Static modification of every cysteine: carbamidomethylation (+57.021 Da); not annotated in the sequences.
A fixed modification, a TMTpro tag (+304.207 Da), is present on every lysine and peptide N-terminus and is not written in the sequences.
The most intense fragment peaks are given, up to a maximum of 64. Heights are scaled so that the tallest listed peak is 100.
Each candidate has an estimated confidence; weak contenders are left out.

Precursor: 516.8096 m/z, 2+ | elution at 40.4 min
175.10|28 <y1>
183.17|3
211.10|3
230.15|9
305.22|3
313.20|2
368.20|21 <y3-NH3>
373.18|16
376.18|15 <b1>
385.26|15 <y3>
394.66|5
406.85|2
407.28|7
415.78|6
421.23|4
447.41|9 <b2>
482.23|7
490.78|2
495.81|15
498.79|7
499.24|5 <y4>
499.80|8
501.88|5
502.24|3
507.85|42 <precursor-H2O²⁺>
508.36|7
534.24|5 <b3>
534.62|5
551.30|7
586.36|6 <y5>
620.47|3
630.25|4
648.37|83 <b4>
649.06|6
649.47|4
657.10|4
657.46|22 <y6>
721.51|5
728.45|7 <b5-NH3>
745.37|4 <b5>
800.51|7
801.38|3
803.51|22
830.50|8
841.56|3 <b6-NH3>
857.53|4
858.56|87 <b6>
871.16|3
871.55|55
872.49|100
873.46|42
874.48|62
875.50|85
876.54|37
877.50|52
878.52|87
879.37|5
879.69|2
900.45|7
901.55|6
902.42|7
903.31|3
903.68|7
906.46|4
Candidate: AASNPIR
Confidence: 99%
Elemental formula: C38[13C]7H78N12[15N]2O13
Precursor error: -0.2 ppm
Backbone bonds with an ion: 6 of 6
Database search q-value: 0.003
From protein: Flagellar hook-length control protein FliK (KY5_7610, A0A291QM47)
Precursor neutral mass: 1031.605 Da
Peptide ends: one end was not made by the enzyme

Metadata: Species sampled: Streptomyces formicae. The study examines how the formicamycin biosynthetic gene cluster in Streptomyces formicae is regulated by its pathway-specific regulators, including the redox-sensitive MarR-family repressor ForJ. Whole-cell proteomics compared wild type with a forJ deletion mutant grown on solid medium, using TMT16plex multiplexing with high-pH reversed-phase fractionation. Conditions of this sample: material: whole-cell biomass; medium: SFM agar; time: 5 days growth. The proteins were cleaved with trypsin. How were the spectra acquired? On Orbitrap Eclipse, using CID. Fragment tolerance: 0.5 m/z.